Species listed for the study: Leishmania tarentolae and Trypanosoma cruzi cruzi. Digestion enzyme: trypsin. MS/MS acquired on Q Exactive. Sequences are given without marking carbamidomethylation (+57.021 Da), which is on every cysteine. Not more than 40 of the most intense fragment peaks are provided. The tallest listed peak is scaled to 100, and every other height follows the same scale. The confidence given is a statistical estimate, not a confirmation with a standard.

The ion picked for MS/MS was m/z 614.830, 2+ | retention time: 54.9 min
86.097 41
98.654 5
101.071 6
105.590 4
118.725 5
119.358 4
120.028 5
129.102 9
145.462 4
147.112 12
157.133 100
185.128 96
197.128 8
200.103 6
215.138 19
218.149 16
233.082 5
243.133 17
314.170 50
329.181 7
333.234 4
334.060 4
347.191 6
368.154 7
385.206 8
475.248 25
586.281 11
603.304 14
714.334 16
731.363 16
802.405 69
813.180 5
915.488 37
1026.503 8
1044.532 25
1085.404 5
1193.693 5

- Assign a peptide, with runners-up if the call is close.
  ALEIAQQGAEAK
Probability correct: 99%

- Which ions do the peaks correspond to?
  86.097	immonium L/I
101.071	immonium Q
129.102	y1-H2O+
147.112	y1+
157.133	a2+
185.128	b2+
200.103	internal-AQ
215.138	internal-LE-CO
218.149	y2+
243.133	internal-LE
314.170	b3+
329.181	y3-H2O+
347.191	y3+
475.248	y5+
586.281	y6-NH3+
603.304	y6+
714.334	y7-NH3+
731.363	y7+
802.405	y8+
915.488	y9+
1026.503	y10-H2O+
1044.532	y10+